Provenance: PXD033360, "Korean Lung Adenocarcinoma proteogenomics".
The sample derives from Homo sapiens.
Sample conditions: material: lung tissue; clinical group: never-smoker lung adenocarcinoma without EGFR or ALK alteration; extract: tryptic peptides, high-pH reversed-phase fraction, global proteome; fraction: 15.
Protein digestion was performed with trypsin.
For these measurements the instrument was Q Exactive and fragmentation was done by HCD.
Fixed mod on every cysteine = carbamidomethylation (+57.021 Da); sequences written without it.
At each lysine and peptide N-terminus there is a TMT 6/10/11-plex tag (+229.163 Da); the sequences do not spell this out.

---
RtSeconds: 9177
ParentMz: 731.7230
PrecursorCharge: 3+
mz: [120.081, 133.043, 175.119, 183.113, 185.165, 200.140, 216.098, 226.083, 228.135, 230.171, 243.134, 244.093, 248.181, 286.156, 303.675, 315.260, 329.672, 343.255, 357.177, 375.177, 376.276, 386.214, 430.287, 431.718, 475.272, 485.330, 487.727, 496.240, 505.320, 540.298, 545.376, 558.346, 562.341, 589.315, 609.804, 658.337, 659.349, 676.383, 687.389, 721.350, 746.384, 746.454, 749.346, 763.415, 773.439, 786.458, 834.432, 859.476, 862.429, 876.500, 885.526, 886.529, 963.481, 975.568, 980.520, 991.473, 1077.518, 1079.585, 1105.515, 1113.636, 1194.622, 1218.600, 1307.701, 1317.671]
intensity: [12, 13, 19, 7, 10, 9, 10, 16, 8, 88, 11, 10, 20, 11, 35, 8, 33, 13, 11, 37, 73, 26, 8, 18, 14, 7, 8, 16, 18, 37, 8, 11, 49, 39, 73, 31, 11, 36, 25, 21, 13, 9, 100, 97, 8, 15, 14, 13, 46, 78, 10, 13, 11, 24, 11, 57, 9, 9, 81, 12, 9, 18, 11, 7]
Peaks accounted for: {"y1 +K": 376.276, "y2 +E": 505.320, "y3 +G": 562.341, "y4 +N": 676.383, "y5 +S": 763.415, "y6 +I": 876.500, "y7 +V": 975.568, "b3 +SGT": 475.272, "b4 +N": 589.315, "b5 +C": 749.346, "b6 +L": 862.429, "b7 +E": 991.473, "b8 +N": 1105.515, "b9 +L": 1218.600, "b10 +V": 1317.671, "y5-NH3": 746.384, "y6-NH3": 859.476, "a5": 721.350, "a6": 834.432, "a7": 963.481, "a8": 1077.518, "int NL-CO": 200.140, "int TN": 216.098, "int EN-H2O": 226.083, "int NL": 228.135, "int LE": 243.134, "int EN": 244.093, "int LEN": 357.177, "imm C(cam)": 133.043, "tag ion": 230.171}
Suggested sequence: SGTNCLENLVISNGEK (0.99)
Mods: only the fixed ones
Calculated monoisotopic mass: 2192.1513 Da
Mass error: -1.9 ppm
Explained intensity: 63%
Cleavages seen: 13 of 15
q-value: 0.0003
Taxon: Homo sapiens
Order taken from the database: S1-T3